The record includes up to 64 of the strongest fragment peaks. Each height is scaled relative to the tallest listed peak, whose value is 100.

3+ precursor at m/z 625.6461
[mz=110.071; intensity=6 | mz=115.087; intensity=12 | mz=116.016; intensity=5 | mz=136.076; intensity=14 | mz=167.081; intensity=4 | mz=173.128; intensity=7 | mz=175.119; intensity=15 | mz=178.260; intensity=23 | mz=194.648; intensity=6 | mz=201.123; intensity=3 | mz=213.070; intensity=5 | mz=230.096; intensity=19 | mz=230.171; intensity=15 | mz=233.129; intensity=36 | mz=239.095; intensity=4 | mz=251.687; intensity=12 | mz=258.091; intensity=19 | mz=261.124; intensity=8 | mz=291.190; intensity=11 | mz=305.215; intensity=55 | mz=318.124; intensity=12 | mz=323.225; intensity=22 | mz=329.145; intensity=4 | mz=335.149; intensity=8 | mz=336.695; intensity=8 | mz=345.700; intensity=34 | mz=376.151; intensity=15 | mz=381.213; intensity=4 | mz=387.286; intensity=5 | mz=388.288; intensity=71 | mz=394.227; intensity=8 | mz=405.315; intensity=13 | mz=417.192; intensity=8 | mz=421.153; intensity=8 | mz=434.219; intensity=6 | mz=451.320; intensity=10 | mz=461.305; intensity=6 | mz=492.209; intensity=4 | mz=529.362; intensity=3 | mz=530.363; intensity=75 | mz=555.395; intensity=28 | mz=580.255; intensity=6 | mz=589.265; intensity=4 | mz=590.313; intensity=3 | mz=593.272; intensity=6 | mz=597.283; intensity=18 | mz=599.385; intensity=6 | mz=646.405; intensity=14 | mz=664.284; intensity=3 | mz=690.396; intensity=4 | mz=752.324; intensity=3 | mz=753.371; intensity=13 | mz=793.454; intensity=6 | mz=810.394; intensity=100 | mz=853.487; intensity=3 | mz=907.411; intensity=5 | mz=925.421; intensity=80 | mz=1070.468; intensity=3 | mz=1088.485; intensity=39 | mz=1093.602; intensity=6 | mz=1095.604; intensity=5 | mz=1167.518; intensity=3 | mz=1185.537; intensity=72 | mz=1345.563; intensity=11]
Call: K(+304.21)PC(+57.02)PYDGGVYVC(+57.02)R (90%); else (+304.21)-KPC(+57.02)PYDGGVYVC(+57.02)R (10%)
The fragments leave the site open.
PTMs: a TMTpro tag on K1, carbamidomethylation on C3 and carbamidomethylation on C12
Chemical formula: C76[13C]7H128N20[15N]2O23S2
Monoisotopic mass: 1873.9140 Da
Share of listed intensity explained: 70%
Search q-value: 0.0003
Organism: Mus musculus
Precursor neutral mass: 1873.916 Da
Order not fixed by the main ion series: K1-P2, G8-V9
Fragment ions for the leading candidate: 175.12 y1+ +R, 335.15 y2+ +C(+57.02), 434.22 y3+ +V, 597.28 y4+ +Y, 753.37 y6+ +GV, 810.39 y7+ +G, 925.42 y8+ +D, 1088.49 y9+ +Y, 1185.54 y10+ +P, 593.27 y10++, 1345.56 y11+ +C(+57.02), 530.36 b2+ +K(+304.21)P, 690.40 b3+ +C(+57.02), 345.70 b3++, 394.23 b4++ +P, 318.12 y2-NH3+, 417.19 y3-NH3+, 580.26 y4-NH3+, 907.41 y8-H2O+, 1070.47 y9-H2O+, 1167.52 y10-H2O+, 664.28 y11-H2O++, 336.70 b3-H2O++, 405.32 a1+, 230.10 int(PC(+57.02)-CO), 233.13 int(PY-CO), 258.09 int(PC(+57.02)), 261.12 int(PY), 329.15 int(DGGV), 376.15 int(PYD), 421.15 int(C(+57.02)PY), 589.27 int(PYDGGV), 136.08 imm(Y), 305.22 cleaved tag

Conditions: The specimen is from Mus musculus. The sample: material: heart. Peptides were generated by digestion with trypsin. The instrument in this experiment was Orbitrap Fusion Lumos; ions were fragmented by HCD.